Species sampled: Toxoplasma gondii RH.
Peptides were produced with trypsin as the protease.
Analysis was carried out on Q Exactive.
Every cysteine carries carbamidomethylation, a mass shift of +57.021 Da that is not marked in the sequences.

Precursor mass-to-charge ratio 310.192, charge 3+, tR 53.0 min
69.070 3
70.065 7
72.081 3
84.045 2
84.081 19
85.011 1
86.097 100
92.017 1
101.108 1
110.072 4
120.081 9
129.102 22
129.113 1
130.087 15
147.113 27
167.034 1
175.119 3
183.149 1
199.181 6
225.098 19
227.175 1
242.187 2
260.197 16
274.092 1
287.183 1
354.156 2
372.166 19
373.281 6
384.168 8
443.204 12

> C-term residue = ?
Lysine (K)

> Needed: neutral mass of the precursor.
927.554 Da = 3 × (m/z − 1.00728).

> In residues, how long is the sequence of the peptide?
The peptide is 8 residues long.

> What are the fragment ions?
y1 147.113
y2 260.197
y3 373.281
b2 225.098
b3 372.166
b4 443.204
y1-H2O 129.102
y1-NH3 130.087
y2-H2O 242.187
b3-H2O 354.156
int(LI-CO) 199.181
int(LI) 227.175
K-NH3 immonium 84.081
L/I immonium 86.097
K immonium 101.108
H immonium 110.072
F immonium 120.081

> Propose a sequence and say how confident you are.
SHFALILK
Estimated probability: 99%

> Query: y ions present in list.
y1, y2 and y3.

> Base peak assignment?
The peak at m/z 86.097 comes from L/I immonium, that is, the immonium ion of leucine or isoleucine.

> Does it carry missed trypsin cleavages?
Count: 0.

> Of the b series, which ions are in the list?
b2, b3 and b4.